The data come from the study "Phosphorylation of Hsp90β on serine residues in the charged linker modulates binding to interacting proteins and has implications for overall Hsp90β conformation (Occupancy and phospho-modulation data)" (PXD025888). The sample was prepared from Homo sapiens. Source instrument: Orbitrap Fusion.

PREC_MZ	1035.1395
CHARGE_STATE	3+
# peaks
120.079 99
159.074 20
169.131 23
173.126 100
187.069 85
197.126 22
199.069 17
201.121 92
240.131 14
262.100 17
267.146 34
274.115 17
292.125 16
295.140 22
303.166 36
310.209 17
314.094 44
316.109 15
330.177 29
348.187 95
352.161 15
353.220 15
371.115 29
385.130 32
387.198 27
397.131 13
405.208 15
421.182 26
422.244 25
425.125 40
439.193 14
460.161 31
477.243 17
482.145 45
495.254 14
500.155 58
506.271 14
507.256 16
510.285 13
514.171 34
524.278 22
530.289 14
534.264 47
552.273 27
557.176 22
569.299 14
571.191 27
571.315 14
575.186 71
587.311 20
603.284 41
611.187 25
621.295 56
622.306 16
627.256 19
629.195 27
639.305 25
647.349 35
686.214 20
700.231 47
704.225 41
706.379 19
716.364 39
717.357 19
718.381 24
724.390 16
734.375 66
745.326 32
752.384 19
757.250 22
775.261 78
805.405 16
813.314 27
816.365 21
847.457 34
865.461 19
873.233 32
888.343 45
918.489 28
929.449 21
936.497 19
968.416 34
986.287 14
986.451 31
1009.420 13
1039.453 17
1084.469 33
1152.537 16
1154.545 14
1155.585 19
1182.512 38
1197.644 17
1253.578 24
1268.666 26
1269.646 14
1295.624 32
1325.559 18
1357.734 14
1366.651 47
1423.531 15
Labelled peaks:
m/z 262.100: y3+ +GEG
m/z 873.233: y8+
m/z 1423.531: y14+
m/z 968.416: y27+++
m/z 201.121: b2+ +SL
m/z 348.187: b3+ +F
m/z 495.254: b4+ +F
m/z 552.273: b5+ +G
m/z 639.305: b6+ +S
m/z 752.384: b7+ +I
m/z 865.461: b8+ +L
m/z 936.497: b9+ +A
m/z 187.069: y2-H2O+
m/z 460.161: y5-H3PO4+
m/z 575.186: y6-H3PO4+
m/z 704.225: y7-H3PO4+
m/z 775.261: y8-H3PO4+
m/z 888.343: y9-H3PO4+
m/z 1325.559: y14-H3PO4+
m/z 330.177: b3-H2O+
m/z 477.243: b4-H2O+
m/z 534.264: b5-H2O+
m/z 621.295: b6-H2O+
m/z 734.375: b7-H2O+
m/z 847.457: b8-H2O+
m/z 918.489: b9-H2O+
m/z 1357.734: b13-H3PO4+
m/z 173.126: a2+
m/z 524.278: a5+
m/z 724.390: a7+
m/z 169.131: internal-PV-CO
m/z 197.126: internal-PV
m/z 267.146: internal-FF-CO
m/z 274.115: internal-FGS-H2O
m/z 292.125: internal-FGS
m/z 295.140: internal-FF
m/z 310.209: internal-PVL
m/z 316.109: internal-AED
m/z 352.161: internal-FFG
m/z 353.220: internal-PVR
m/z 405.208: internal-FGSI
m/z 439.193: internal-FFGS
m/z 510.285: internal-PVLAE
m/z 745.326: internal-PVRS[Phospho]PQ
m/z 120.079: F immonium
m/z 622.306: b6-H2O+ M+1
Proposed peptide: SLFFGSILAPVRS[Phospho]PQGPSPVLAEDS[Phospho]EGEG
Estimated confidence: medium, 75%
Not ruled out: SLFFGSILAPVRSPQGPS[Phospho]PVLAEDS[Phospho]EGEG (very low, 20%)
Source protein: Cell cycle checkpoint control protein RAD9A (RAD9A, Q99638); Neutral mass: 3102.397 Da